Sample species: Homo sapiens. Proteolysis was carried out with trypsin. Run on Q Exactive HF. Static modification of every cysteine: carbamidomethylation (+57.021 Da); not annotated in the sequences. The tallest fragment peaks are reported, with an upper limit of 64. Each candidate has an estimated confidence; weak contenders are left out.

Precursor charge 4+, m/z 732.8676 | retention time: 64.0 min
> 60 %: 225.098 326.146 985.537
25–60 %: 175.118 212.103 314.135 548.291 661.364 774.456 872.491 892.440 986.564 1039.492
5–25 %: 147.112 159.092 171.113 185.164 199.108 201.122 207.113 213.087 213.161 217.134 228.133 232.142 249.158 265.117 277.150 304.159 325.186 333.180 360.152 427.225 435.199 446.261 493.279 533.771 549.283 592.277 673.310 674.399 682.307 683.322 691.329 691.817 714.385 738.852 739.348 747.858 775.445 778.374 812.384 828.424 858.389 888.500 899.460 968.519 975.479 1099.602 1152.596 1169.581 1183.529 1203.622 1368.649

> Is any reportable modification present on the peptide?
No reportable modification.

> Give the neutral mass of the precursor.
Subtract 1.00728 from the m/z and multiply the result by 4: 2927.441 Da.

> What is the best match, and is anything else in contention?
1) SHTPFSQGGHFPTIFSTNPNLLLMER (0.99)

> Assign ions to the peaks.
175.118 (y1), 304.159 (y2), 435.199 (y3), 548.291 (y4), 661.364 (y5), 774.456 (y6), 888.500 (y7), 985.537 (y8), 493.279 (y8^2), 1099.602 (y9), 225.098 (b2), 326.146 (b3), 212.103 (b4^2), 1183.529 (b11), 592.277 (b11^2), 691.329 (b13^2), 747.858 (b14^2), 968.519 (y8-17), 682.307 (b13-18^2), 738.852 (b14-18^2), 739.348 (b14-17^2), 812.384 (b15-18^2), 1368.649 (b25-18^2), 171.113 (internal TP-28), 199.108 (internal TP), 228.133 (internal NL), 325.186 (internal PNL)

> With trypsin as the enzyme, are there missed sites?
No.

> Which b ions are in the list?
b2, b3, b4, b11, b13 and b14.

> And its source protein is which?
Ciliary microtubule inner protein 2C (CIMIP2C, A6NJV1), residues 60 to 85.

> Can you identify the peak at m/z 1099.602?
The peak at m/z 1099.602 is the ion y9, which here means the last 9 residues (NPNLLLMER), charge 1+.